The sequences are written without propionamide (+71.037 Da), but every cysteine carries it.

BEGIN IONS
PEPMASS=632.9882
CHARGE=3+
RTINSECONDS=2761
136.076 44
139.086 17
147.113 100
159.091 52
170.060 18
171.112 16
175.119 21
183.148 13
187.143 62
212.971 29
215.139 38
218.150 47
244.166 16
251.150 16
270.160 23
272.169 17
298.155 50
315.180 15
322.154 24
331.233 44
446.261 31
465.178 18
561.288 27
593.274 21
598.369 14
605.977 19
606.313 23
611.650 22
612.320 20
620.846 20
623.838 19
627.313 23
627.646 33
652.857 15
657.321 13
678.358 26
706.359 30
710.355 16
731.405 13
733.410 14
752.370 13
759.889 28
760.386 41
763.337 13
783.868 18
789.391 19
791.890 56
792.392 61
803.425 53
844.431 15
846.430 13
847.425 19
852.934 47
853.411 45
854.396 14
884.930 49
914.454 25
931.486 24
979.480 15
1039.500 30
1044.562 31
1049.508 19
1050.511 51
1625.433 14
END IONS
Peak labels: y1 (147.113); y2 (218.150); y3 (331.233); y4 (446.261); y5 (561.288); y7 (803.425); y8 (931.486); y9 (1044.562); y11++ (652.857); y12++ (710.355); y13++ (791.890); y14++ (884.930); b2 (315.180); b4 (593.274); b5 (706.359); b12++ (783.868); y8-NH3 (914.454); y11-CH4SO++ (620.846); y13-CH4SO++ (759.889); y14-CH4SO++ (852.934); b2-NH3 (298.155); b6-CH4SO (789.391); a5 (678.358); parent-NH3+++ (627.313); int WYD (465.178); imm(Y) (136.076); imm(W) (159.091); parent-NH3+++ M+1 (627.646); y13-CH4SO++ M+1 (760.386); y13++ M+1 (792.392)
Sequence: KWYDLM(ox)IQNKDDLAK [almost certain]
Mods: oxidation on M6
Monoisotopic mass: 1895.9451 Da
Backbone bonds with an ion: 13 of 14
Organism: Bos taurus
Order not fixed by the main ion series: N9-K10

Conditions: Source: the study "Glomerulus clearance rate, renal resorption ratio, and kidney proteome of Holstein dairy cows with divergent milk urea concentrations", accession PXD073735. Sample species: Bos taurus. Recorded for this sample: strain: German Holstein; material: kidney cortex and medulla; medium: total mixed ration, 15% crude protein. Protein cleavage by trypsin. Instrument | Q Exactive HF.